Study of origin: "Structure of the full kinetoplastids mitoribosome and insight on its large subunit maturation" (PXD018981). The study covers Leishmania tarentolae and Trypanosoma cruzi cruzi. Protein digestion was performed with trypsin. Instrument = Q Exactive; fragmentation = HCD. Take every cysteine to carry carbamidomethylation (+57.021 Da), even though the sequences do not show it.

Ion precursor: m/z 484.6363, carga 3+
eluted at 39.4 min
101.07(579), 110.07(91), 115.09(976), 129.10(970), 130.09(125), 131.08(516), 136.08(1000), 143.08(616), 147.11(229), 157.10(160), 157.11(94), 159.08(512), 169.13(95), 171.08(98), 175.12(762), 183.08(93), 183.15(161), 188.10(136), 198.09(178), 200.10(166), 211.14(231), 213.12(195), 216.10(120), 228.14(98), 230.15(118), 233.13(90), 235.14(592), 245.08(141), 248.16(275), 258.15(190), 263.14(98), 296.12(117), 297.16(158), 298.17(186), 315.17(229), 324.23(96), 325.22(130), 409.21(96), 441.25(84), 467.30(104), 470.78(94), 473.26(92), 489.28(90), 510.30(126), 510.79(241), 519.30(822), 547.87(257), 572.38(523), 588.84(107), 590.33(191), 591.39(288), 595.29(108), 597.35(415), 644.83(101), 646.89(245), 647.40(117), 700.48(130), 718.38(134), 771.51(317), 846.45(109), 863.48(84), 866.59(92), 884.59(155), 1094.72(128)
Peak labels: 115.09 a2; 129.10 y1-H2O; 143.08 b2; 101.07 imm Q; 572.38 y5; 771.51 y7; 591.39 y11(2+); 248.16 y2; 547.87 y10(2+); 147.11 y1; 298.17 internal SPL; 884.59 y8; 325.22 internal KPV; 700.48 y6; 1094.72 y10; 130.09 y1-NH3; 230.15 y2-H2O; 324.23 internal PLL; 866.59 y8-H2O; 489.28 b10(2+)
Putative peptide: AAQSPLLAKPVKTK (prob. 99%)
PTMs: none; Elemental formula: C66H118N18O18; Monoisotopic mass: 1450.8871 Da; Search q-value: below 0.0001; Protein: Dead/DEAH box helicase-like protein (LtaPh_0908600, A0A640KF27); Residues: 96-109; Stretches of unproven order: P5-L6, V11-K12